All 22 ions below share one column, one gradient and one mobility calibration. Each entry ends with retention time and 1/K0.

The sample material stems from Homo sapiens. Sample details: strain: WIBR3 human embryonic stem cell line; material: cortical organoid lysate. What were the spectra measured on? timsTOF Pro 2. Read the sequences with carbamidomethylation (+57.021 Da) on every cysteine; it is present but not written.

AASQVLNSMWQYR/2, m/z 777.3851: 55.2 min, 1/K0 1.002
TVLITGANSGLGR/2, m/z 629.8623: 37.5 min, 1/K0 0.911
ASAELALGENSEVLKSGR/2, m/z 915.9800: 39.6 min, 1/K0 1.132
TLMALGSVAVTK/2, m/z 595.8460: 50.2 min, 1/K0 0.934
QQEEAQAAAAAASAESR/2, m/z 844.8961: 25.4 min, 1/K0 1.001
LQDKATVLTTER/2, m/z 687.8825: 18.7 min, 1/K0 0.933
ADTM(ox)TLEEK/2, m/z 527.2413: 9.0 min, 1/K0 0.816
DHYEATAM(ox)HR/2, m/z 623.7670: 2.7 min, 1/K0 0.865
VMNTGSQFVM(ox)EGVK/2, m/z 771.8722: 35.2 min, 1/K0 0.976
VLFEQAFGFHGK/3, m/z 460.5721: 52.9 min, 1/K0 0.770
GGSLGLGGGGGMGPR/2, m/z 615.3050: 30.4 min, 1/K0 0.886
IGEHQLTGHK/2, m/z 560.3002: 4.1 min, 1/K0 0.862
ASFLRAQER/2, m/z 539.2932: 12.0 min, 1/K0 0.848
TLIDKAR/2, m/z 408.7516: 8.2 min, 1/K0 0.769
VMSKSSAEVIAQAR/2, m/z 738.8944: 20.0 min, 1/K0 0.976
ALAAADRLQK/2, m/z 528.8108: 11.8 min, 1/K0 0.869
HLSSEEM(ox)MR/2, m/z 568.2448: 6.7 min, 1/K0 0.860
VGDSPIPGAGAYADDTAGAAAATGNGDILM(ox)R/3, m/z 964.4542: 59.8 min, 1/K0 1.110
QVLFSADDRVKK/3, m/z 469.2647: 19.5 min, 1/K0 0.713
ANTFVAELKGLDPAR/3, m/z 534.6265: 55.6 min, 1/K0 0.821
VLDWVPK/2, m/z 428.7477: 45.3 min, 1/K0 0.740
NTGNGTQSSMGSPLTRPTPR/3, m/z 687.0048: 22.0 min, 1/K0 0.882